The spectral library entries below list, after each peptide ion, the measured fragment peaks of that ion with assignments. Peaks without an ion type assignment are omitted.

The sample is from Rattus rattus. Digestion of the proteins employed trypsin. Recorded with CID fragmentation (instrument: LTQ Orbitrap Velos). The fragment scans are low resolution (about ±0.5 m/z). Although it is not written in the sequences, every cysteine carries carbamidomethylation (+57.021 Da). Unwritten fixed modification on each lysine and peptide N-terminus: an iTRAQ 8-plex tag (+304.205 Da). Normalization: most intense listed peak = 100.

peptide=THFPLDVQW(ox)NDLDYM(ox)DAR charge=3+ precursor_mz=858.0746
m/z 246.16, intensità 53 "y2"
m/z 272.32, intensità 9 "b2²⁺"
m/z 361.33, intensità 9 "y3"
m/z 406.29, intensità 10 "b1"
m/z 508.26, intensità 19 "y4"
m/z 525.34, intensità 17 "b2-H2O"
m/z 543.30, intensità 49 "b2"
m/z 544.36, intensità 16 "b2 iso1"
m/z 622.03, intensità 11 "b8²⁺"
m/z 662.47, intensità 22 "a3"
m/z 671.41, intensità 41 "y5"
m/z 672.38, intensità 19 "y5 iso1"
m/z 690.47, intensità 100 "b3"
m/z 691.50, intensità 31 "b3 iso1"
m/z 786.40, intensità 42 "y6"
m/z 899.51, intensità 41 "y7"
m/z 942.27, intensità 10 "y15²⁺"
m/z 951.78, intensità 13 "b13²⁺"
m/z 1014.51, intensità 29 "y8"
m/z 1015.64, intensità 49 "b6 or y16²⁺"
m/z 1114.70, intensità 36 "b7"
m/z 1115.69, intensità 18 "b7 iso1"
m/z 1128.53, intensità 32 "y9"
m/z 1129.55, intensità 21 "y9 iso1"
m/z 1164.36, intensità 6 "b16²⁺"
m/z 1242.77, intensità 23 "b8"
m/z 1243.81, intensità 14 "b8 iso1"
m/z 1330.57, intensità 18 "y10"
m/z 1331.60, intensità 18 "y10 iso1"
ID confidence: strong